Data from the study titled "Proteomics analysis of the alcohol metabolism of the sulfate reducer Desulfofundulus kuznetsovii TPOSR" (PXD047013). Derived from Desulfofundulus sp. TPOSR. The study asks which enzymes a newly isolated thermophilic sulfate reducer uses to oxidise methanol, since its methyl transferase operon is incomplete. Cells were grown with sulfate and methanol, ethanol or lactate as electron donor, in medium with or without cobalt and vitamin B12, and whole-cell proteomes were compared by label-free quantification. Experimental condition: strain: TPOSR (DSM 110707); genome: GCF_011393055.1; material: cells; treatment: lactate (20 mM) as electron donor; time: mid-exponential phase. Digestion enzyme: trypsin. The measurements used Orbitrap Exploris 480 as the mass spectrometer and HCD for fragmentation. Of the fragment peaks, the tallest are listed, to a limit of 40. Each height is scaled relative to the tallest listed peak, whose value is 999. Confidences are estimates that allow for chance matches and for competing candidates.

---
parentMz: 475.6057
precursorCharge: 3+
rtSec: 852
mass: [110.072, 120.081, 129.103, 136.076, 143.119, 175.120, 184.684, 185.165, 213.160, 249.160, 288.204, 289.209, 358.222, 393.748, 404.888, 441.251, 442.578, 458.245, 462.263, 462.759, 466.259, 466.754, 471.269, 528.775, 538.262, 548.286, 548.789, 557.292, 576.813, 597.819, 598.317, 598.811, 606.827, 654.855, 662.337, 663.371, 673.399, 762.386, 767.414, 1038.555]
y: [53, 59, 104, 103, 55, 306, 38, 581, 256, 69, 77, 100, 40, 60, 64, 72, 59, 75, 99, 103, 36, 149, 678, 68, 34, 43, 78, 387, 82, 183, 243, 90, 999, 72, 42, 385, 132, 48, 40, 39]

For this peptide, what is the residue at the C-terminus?
The residue is arginine (R).

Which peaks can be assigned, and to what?
y10++: 606.827
y7++: 471.269
a2: 185.165
y9++: 557.292
y11++: 663.371
y1: 175.120
b2: 213.160
y10-NH3++: 598.317
y10-H2O++: 597.819
y7-NH3++: 462.759
y7-H2O++: 462.263
y11-NH3++: 654.855
y10+++: 404.888
y9-H2O++: 548.286
y5++: 358.222
PEREVR internal: 767.414
y8-H2O: 1038.555

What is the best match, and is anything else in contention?
VLVGDPEREVRR [almost certain, 99%]